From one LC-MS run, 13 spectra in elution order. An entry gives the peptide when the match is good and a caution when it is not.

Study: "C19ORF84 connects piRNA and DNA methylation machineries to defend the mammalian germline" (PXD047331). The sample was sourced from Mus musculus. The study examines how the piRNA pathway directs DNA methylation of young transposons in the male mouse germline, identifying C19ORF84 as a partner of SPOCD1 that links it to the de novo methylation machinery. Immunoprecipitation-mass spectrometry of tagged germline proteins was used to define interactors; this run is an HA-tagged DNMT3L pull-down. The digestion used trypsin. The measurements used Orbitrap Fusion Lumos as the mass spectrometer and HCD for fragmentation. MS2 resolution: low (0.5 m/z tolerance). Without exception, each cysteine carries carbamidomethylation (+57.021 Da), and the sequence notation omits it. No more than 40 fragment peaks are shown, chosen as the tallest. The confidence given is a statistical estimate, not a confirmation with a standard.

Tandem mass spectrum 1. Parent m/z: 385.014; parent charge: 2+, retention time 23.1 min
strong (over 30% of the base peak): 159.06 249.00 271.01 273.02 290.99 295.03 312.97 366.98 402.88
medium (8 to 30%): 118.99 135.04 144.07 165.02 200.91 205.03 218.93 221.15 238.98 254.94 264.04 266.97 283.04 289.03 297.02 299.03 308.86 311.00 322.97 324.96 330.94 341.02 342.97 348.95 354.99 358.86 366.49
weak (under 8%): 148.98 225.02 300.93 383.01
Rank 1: unassigned

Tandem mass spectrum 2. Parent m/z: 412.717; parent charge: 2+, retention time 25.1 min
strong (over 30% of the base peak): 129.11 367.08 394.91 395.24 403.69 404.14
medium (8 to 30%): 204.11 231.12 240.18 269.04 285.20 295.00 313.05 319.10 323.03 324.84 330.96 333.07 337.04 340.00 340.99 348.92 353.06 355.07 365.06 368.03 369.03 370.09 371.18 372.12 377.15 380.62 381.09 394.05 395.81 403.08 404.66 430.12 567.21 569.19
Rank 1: EKHPEGK
Certainty: 75%
Annotated peaks:
- y1-H2O+, 129.11
- y2+, 204.11
- b2-H2O+, 240.18
- y3+, 333.07
- a3+, 367.08
- b3-H2O+, 377.15
- b3+, 394.91
- p-H2O++, 403.69
- y4+, 430.12
- y5+, 567.21

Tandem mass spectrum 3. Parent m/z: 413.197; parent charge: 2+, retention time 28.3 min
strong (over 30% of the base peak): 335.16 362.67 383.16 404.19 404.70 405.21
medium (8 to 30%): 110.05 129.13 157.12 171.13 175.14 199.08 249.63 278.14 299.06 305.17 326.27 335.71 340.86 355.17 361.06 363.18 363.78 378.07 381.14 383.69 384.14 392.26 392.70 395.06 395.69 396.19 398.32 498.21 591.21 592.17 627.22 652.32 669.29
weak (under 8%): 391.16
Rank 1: none found

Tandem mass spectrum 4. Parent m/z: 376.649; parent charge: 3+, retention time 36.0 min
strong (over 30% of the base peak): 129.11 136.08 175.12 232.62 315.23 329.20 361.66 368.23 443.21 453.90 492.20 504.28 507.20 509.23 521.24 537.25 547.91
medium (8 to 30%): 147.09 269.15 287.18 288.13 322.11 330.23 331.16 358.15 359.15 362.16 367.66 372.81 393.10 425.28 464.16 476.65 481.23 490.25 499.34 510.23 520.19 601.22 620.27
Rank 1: none found

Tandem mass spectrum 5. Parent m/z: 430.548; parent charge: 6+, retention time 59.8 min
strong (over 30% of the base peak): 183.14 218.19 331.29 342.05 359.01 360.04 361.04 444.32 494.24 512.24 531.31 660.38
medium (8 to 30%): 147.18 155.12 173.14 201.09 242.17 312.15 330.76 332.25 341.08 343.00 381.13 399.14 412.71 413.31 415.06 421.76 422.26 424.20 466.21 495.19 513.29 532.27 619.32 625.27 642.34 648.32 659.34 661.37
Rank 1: unknown

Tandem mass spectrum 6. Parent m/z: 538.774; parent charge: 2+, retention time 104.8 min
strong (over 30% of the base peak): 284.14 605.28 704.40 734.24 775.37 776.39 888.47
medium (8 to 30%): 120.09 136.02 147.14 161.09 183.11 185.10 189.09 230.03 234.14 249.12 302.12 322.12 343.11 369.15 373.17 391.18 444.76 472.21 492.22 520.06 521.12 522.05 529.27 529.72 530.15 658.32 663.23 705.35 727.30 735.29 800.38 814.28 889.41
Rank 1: EATM[Oxidation]RVPEK
Certainty: 30%
Annotated peaks:
- y1+, 147.14
- b2-H2O+, 183.11
- b3-H2O+, 284.14
- b3+, 302.12
- y3+, 373.17
- y4+, 472.21
- p-H2O++, 529.72
- b5+, 605.28
- b6+, 704.40
- b6+ isotope, 705.35
- y6+, 775.37
- y6+ isotope, 776.39

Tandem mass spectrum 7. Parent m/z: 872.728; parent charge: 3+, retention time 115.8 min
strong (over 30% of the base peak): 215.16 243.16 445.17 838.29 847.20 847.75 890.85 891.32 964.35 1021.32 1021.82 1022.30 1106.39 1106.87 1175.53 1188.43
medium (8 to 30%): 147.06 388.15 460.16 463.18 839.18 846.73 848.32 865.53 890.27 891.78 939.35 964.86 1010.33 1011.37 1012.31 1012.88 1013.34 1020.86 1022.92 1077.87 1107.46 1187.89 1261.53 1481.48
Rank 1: unknown

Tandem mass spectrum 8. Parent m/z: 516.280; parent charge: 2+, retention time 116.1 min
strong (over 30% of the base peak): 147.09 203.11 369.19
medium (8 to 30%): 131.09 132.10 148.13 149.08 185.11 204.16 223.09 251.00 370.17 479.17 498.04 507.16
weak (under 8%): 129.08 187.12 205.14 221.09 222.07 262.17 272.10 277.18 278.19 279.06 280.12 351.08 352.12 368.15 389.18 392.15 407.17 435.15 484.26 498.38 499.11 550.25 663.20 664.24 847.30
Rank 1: unassigned

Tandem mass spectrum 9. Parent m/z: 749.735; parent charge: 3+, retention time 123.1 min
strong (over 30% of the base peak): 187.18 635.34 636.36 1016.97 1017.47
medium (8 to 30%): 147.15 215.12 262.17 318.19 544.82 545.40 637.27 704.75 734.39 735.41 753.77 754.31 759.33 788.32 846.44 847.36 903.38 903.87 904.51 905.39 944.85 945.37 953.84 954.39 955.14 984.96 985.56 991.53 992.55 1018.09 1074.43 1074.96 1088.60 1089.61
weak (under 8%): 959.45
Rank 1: not identified

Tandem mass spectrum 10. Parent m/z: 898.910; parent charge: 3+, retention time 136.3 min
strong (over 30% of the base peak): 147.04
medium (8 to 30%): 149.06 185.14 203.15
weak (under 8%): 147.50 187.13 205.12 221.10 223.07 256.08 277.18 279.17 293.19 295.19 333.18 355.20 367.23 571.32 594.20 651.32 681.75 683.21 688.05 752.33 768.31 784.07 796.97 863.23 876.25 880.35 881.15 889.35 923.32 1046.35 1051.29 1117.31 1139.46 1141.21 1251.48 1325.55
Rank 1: unknown

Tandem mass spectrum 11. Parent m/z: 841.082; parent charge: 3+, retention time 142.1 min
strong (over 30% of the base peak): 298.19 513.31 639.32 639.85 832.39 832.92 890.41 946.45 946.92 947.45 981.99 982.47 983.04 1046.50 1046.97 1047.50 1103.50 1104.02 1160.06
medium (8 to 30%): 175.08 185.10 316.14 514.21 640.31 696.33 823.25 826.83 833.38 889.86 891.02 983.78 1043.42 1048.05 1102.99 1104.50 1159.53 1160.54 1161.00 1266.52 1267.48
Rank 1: unidentified

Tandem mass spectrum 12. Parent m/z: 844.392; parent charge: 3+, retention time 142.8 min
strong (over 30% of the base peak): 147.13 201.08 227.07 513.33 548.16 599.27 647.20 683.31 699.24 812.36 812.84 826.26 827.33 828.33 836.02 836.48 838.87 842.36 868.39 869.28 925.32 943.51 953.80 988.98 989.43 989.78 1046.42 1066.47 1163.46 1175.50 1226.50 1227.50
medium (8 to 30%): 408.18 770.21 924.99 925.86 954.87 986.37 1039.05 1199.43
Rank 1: unidentified

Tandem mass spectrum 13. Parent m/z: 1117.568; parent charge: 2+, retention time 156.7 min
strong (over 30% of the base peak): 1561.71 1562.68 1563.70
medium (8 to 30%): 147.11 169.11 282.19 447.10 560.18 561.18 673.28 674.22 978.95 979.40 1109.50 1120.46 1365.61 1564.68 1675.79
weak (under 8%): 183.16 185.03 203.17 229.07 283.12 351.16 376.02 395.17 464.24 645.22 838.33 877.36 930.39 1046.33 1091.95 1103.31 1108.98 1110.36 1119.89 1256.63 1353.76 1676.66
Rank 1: DYPALLPLNESELEEQFVK
Certainty: 85%
Explained intensity: 36% | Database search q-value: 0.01
Annotated peaks:
- y1+, 147.11
- y2-NH3+, 229.07
- b3+, 376.02
- b4+, 447.10
- b5+, 560.18
- b5+ isotope, 561.18
- a6+, 645.22
- b6+, 673.28
- y14++, 838.33
- y16++, 930.39
- y17++, 978.95
- b9-H2O+, 979.40
- b10-NH3+, 1109.50
- b10-NH3+ isotope, 1110.36
- y13+, 1561.71